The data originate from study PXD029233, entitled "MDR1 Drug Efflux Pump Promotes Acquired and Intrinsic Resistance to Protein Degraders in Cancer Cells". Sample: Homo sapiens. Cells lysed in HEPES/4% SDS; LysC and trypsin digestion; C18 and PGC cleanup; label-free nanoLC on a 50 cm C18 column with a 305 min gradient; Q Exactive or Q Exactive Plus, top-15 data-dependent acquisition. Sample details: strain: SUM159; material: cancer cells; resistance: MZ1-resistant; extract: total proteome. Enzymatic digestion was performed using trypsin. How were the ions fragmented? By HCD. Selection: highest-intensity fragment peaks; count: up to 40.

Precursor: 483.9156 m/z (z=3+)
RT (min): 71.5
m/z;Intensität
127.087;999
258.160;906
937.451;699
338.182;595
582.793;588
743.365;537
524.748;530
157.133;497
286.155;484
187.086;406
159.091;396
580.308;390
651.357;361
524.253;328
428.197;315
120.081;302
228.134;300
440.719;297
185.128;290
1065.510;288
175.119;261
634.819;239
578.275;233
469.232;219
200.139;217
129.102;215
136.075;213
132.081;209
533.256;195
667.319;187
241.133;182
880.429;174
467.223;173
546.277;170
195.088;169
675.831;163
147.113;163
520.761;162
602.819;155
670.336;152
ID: VWVQGHYLEYR (confidence 99%)
Modifications: none; Molecular formula: C69H96N18O17; Mass error: +3.4 ppm; Bonds covered: 10 of 10; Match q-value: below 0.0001; Protein's organism: Homo sapiens; Observed mass: 1448.725 Da; Stretches of unproven order: none
What each peak is: 136.075 (Imm-Y); 159.091 (Imm-W); 175.119 (y_1); 195.088 (internal GH); 200.139 (internal VQ-CO); 228.134 (internal VQ); 258.160 (a_2); 286.155 (b_2); 338.182 (y_2); 440.719 (y_6^2); 467.223 (y_3); 469.232 (y_7^2); 524.253 (y_8-H2O^2); 524.748 (y_8-NH3^2); 533.256 (y_8^2); 580.308 (y_4); 582.793 (y_9^2); 667.319 (y_10-NH3^2); 675.831 (y_10^2); 743.365 (y_5); 880.429 (y_6); 937.451 (y_7); 1065.510 (y_8)